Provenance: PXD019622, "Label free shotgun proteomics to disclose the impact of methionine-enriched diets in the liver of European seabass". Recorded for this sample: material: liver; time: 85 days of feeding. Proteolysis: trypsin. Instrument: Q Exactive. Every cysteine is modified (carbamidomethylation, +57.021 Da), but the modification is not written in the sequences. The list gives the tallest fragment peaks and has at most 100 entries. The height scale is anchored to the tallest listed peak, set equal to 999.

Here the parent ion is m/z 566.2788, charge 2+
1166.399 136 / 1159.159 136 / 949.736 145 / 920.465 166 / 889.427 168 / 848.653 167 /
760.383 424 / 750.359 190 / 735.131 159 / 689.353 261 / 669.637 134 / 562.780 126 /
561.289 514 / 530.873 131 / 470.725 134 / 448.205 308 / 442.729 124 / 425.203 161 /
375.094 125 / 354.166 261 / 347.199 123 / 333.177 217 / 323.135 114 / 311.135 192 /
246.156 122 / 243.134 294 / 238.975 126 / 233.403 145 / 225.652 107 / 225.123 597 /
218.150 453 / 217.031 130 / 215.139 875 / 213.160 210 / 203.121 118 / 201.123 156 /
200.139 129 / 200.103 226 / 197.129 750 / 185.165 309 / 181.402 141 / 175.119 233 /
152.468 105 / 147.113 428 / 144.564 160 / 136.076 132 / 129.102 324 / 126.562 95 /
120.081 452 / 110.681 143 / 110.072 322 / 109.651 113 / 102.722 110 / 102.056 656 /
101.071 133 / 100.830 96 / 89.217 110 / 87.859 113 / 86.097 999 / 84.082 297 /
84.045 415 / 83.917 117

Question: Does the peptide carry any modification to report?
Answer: No modification to report.

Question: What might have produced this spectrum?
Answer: ELEAQLDDAK
Est. probability: 0.99

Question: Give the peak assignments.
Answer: imm. L/I at 86.10, a2 at 215.14, a1 at 102.06, b2-H2O at 225.12, y5 at 561.29, y2 at 218.15, y1 at 147.11, y7 at 760.38, imm. E-H2O at 84.05, y1-H2O at 129.10, y4 at 448.21, imm. K-NH3 at 84.08, b2 at 243.13, y6 at 689.35, b3-H2O at 354.17, internal AQ at 200.10, y3 at 333.18, y8 at 889.43, b4-H2O at 425.20, y2-NH3 at 201.12, imm. Q at 101.07, y2-H2O at 200.14

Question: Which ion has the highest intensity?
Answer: Identity of m/z 86.097: imm. L/I - the immonium ion of leucine or isoleucine.

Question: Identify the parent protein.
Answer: non-specific serine/threonine protein kinase (cdc42bpb, A0A8P4KQT3), residues 621 to 630.